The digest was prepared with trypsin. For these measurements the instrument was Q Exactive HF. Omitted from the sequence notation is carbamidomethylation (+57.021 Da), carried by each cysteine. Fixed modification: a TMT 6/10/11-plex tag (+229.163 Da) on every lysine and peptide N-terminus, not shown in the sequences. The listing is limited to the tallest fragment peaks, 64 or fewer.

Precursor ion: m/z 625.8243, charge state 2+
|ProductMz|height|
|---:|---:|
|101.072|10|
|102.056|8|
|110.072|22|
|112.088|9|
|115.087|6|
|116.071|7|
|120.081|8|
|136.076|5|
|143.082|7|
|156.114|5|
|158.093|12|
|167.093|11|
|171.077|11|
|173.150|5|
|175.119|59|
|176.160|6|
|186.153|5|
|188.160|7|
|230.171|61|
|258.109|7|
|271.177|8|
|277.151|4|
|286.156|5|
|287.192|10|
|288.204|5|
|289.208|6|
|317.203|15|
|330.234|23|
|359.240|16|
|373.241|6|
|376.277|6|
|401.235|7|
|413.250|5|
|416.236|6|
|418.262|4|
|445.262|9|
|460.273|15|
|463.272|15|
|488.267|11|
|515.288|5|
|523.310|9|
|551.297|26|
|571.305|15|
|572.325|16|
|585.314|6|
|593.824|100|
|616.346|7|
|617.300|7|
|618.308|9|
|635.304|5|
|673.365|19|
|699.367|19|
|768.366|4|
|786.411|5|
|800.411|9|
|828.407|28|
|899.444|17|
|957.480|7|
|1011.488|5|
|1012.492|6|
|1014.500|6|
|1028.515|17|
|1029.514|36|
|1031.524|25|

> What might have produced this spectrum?
1) GNSM(ox)QEALR, 99%

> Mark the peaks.
101.072 -> imm. Q, 102.056 -> imm. E, 112.088 -> imm. R-NH3, 158.093 -> y1-NH3, 175.119 -> y1, 230.171 -> tag ion, 271.177 -> y2-NH3, 287.192 -> b1, 288.204 -> y2, 359.240 -> y3, 373.241 -> a2, 401.235 -> b2, 460.273 -> a3, 488.267 -> b3, 571.305 -> b4-CH4SO, 593.824 -> precursor-CH4SO^2+, 616.346 -> y5, 635.304 -> b4, 699.367 -> b5-CH4SO, 786.411 -> y7-CH4SO, 828.407 -> b6-CH4SO, 899.444 -> b7-CH4SO

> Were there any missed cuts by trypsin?
The peptide contains none.

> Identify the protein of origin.
Ketohexokinase (Khk, P97328), residues 271 to 279.

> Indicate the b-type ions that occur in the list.
b1, b2, b3 and b4.